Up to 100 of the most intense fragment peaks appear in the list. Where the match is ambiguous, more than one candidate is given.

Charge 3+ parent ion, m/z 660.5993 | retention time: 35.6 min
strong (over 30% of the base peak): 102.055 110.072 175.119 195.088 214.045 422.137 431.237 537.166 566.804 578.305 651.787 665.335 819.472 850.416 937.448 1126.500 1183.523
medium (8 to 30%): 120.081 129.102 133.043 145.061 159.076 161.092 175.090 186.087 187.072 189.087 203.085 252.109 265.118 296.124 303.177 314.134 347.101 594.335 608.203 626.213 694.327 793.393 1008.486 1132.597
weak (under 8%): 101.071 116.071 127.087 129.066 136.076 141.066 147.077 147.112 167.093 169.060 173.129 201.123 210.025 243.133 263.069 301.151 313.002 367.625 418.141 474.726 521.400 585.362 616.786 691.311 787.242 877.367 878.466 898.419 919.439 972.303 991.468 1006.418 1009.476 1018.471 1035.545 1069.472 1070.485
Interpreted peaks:
- 101.071: imm. Q
- 102.055: a1
- 120.081: imm. F
- 133.043: imm. C(cam)
- 136.076: imm. Y
- 175.119: y1
- 265.118: a2
- 303.177: y2
- 347.101: internal DAC[+57.0215]
- 418.141: internal AC[+57.0215]GE
- 422.137: b3-H2O
- 431.237: y3
- 537.166: b4-H2O
- 578.305: y4
- 608.203: b5-H2O
- 626.213: b5
- 665.335: y5
- 793.393: y6
- 850.416: y7
- 919.439: y8-H2O
- 937.448: y8
- 972.303: b8
- 1008.486: y9
Top hit: EYM[+15.9949]DAC[+57.0215]GEASGQSFQQR
Probability: 99%
Modifications: oxidation on M3 and carbamidomethylation on C6
Molecular formula: C79H118N24O32S2
Intensity explained: 40%
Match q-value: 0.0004
From protein: Zinc finger CCHC domain-containing protein 8 (Zcchc8, Q9CYA6)
Measured neutral mass: 1978.776 Da

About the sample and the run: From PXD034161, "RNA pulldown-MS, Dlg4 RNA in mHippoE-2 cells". The origin of the sample is Mus musculus. Conditions of this sample: strain: mHippoE-2; material: hippocampal cell line lysate; extract: RNA pulldown, streptavidin-agarose, biotin elution. Proteins were proteolysed with trypsin. Measured on Q Exactive HF.